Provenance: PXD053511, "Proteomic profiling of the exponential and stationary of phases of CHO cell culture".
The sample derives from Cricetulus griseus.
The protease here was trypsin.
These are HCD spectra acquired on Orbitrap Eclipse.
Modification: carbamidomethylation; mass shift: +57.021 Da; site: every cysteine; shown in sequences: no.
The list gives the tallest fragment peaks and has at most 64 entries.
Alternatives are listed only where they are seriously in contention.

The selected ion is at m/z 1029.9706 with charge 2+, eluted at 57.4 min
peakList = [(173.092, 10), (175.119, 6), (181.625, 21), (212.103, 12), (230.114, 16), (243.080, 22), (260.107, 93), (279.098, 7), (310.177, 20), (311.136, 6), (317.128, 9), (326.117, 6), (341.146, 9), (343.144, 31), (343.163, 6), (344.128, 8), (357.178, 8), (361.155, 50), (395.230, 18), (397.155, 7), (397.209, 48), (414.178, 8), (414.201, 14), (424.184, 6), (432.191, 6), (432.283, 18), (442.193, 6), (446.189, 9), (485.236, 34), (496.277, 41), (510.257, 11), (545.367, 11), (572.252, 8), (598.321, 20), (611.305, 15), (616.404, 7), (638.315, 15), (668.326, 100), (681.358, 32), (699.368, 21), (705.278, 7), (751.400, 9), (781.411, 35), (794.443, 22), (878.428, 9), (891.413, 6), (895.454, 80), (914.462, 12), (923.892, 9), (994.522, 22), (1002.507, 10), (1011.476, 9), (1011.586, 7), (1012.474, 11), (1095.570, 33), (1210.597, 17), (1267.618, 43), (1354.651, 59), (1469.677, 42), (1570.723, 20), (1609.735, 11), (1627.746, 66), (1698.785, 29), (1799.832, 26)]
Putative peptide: MQTAGTDSGDTVNIGDVSYK, 99%
Modifications: none
Precursor error: +2.7 ppm
Backbone bonds with an ion: 17 of 19
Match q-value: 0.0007
Source protein: von Willebrand factor A domain-containing protein 8 (Vwa8, G3HGT4)
Protein positions: 46-65
Organism: Cricetulus griseus
Neutral mass: 2057.927 Da
Residues whose order the peaks leave open: M1-Q2, Y19-K20
Annotated peaks:
m/z 173.092: internal TA
m/z 212.103: internal QT-18
m/z 230.114: internal QT
m/z 243.080: b2-17
m/z 260.107: b2
m/z 310.177: y2
m/z 343.144: b3-18
m/z 344.128: b3-17
m/z 361.155: b3
m/z 397.209: y3
m/z 414.178: b4-18
m/z 432.191: b4
m/z 496.277: y4
m/z 572.252: b6-18
m/z 611.305: y5
m/z 668.326: y6
m/z 781.411: y7
m/z 878.428: y8-17
m/z 891.413: y18-18^2+
m/z 895.454: y8
m/z 994.522: y9
m/z 1095.570: y10
m/z 1210.597: y11
m/z 1267.618: y12
m/z 1354.651: y13
m/z 1469.677: y14
m/z 1570.723: y15
m/z 1609.735: y16-18
m/z 1627.746: y16
m/z 1698.785: y17
m/z 1799.832: y18